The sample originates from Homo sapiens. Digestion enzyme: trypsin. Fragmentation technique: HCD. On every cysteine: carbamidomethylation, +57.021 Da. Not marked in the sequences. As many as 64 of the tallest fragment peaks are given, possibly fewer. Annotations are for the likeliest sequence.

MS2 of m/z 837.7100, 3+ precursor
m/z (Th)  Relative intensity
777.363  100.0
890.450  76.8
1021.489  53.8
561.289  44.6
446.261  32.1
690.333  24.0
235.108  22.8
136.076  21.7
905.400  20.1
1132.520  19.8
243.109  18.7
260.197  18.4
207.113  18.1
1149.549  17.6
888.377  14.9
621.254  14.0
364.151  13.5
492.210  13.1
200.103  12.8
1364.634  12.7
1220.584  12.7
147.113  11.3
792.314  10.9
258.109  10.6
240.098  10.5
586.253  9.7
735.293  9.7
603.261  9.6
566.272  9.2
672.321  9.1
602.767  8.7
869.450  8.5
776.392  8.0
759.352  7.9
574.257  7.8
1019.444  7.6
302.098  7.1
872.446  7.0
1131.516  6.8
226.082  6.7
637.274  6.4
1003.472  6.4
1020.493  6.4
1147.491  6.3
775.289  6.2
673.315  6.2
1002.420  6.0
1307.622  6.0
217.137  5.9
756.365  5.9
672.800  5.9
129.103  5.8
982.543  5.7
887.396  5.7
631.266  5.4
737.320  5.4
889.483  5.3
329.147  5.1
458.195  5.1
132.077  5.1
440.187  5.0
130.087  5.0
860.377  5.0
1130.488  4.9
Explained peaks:
| m/z | ion |
|---|---|
| 129.10 | y1-H2O |
| 130.09 | y1-NH3 |
| 136.08 | imm. Y |
| 147.11 | y1 |
| 200.10 | internal-AQ |
| 207.11 | a2 |
| 235.11 | b2 |
| 240.10 | internal-EQ-H2O |
| 243.11 | internal-NQ |
| 258.11 | internal-EQ |
| 260.20 | y2 |
| 302.10 | internal-EN[Deamidated]G |
| 329.15 | internal-AEQ |
| 364.15 | b3 |
| 446.26 | y4 |
| 492.21 | b4 |
| 561.29 | y5 |
| 566.27 | y10-H2O++ |
| 621.25 | b5 |
| 672.32 | y6-H2O |
| 690.33 | y6 |
| 735.29 | b6 |
| 759.35 | y7-H2O |
| 775.29 | b7-NH3 |
| 777.36 | y7 |
| 792.31 | b7 |
| 872.45 | y8-H2O |
| 887.40 | b8-H2O |
| 888.38 | b8-NH3 |
| 890.45 | y8 |
| 905.40 | b8 |
| 1002.42 | b9-NH3 |
| 1003.47 | y9-H2O |
| 1019.44 | b9 |
| 1021.49 | y9 |
| 1130.49 | b10-NH3 |
| 1132.52 | y10-NH3 |
| 1147.49 | b10 |
| 1149.55 | y10 |
| 1220.58 | y11 |
| 1307.62 | y12 |
| 1364.63 | y13 |
Matches: {"YAEQENGINQGSAQMLSEN[Deamidated]GELK": 0.99}
Mods: deamidation on N19 | Theoretical neutral mass: 2510.1231 Da | Intensity explained: 84% | Taxon: Homo sapiens | Neutral mass: 2510.108 Da | Order not fixed by the main ion series: Y1-A2, G20-E21